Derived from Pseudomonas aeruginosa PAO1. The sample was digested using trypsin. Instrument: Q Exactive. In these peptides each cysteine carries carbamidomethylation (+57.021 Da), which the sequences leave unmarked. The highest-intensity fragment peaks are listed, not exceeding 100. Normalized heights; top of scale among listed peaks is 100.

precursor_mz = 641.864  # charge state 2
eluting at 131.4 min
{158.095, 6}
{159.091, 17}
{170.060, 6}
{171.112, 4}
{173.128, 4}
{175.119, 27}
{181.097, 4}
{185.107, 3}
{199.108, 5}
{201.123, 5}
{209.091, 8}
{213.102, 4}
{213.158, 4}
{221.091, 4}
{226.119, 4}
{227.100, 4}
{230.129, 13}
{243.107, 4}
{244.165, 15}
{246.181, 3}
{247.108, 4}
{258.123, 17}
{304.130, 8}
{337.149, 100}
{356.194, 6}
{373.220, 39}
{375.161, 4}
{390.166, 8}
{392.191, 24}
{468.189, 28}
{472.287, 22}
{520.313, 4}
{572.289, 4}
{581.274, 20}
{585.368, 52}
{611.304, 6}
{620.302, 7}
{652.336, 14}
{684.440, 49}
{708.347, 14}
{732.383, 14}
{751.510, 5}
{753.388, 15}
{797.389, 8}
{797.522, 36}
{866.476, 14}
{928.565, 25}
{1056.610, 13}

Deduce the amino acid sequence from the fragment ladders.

Precursor m/z = 641.864, charge = 2+, neutral mass = 1281.713 Da.

For the y series, read from the C-terminus and start from water plus a proton (19.018):
y1 175.119: +156.101 = R
y3 373.220: +198.101 = perhaps P + T (order unknown)
y4 472.287: +99.067 = V
y5 585.368: +113.081 = L/I
y6 684.440: +99.072 = V
y7 797.522: +113.082 = L/I
y8 928.565: +131.043 = M
y9 1056.610: +128.045 = Q
Taking the last y ion from MH+ leaves 226.11 = perhaps E + P (order unknown)

Sequence with mass gaps: <gap 226.11>QMLVLV<gap 198.101>R. L = Leu or Ile.

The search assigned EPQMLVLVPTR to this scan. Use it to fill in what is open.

Gap 226.11 -> EP (226.095)
Gap 198.101 -> PT (198.100)
The peptide's calculated mass is 1281.711 Da.

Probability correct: 99%
What each peak is:
- 158.10: y1-NH3+
- 175.12: y1+
- 199.11: a2+
- 209.09: b2-H2O+
- 213.16: int LV
- 226.12: int PQ
- 227.10: b2+
- 337.15: b3-H2O+
- 356.19: y3-NH3+
- 373.22: y3+
- 468.19: b4-H2O+
- 472.29: y4+
- 581.27: b5-H2O+
- 585.37: y5+
- 684.44: y6+
- 797.52: y7+
- 928.57: y8+
- 1056.61: y9+